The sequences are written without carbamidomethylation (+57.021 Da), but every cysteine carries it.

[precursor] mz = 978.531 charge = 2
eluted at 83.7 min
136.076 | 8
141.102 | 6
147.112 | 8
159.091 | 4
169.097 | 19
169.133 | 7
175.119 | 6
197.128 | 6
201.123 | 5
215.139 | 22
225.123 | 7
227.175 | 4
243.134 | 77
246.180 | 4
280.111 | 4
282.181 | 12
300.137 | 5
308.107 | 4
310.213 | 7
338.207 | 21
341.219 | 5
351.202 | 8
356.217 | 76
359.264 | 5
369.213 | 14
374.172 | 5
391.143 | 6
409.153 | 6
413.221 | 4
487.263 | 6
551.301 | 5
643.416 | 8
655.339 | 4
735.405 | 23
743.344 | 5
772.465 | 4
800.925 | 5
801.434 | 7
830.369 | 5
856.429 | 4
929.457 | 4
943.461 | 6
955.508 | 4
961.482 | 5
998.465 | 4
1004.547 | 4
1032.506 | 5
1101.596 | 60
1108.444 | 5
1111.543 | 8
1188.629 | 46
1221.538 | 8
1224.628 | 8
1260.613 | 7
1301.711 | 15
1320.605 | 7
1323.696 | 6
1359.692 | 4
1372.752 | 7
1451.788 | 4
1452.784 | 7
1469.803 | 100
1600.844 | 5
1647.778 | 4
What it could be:
#1 ELLMPALSPTMENGIIVK | 99%
Modified residues: none | Theoretical neutral mass: 1955.0472 Da | Intensity explained: 77% | Bond coverage: 13 of 17 | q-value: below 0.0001 | Protein match: Dihydrolipoamide acetyltransferase component of pyruvate dehydrogenase complex (A0A7M7IP70) | Taxon: Nasonia vitripennis | Order not fixed by the main ion series: E1-L2, T10-M11, N13-I15
Labelled peaks: int PA-28 141.102 | y1 147.112 | int PA 169.097 | int LS 201.123 | a2 215.139 | b2-18 225.123 | int LL 227.175 | b2 243.134 | y2 246.180 | int PAL 282.181 | int MPA 300.137 | b3-18 338.207 | b3 356.217 | y3 359.264 | int PALS 369.213 | int LMPA 413.221 | b4 487.263 | y10^2 551.301 | y6 643.416 | y14^2 735.405 | y7 772.465 | y15^2 800.925 | y15^2 iso1 801.434 | y9 1004.547 | y10 1101.596 | y11 1188.629 | y12 1301.711 | y13 1372.752 | y14-18 1451.788 | y14-17 1452.784 | y14 1469.803 | y15 1600.844
Probably co-isolated: VPLCQVDLAQTIEEWR (2+), giving y1 175.119 | b2 197.128 | b3 310.213 | y8 1032.506 | y10 1260.613 | y11 1359.692 | y13 1647.778

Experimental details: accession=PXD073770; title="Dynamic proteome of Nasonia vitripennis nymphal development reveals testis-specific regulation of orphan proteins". Taxon: Nasonia vitripennis. Enzymatic digestion was performed using trypsin. Which instrument? Q Exactive HF.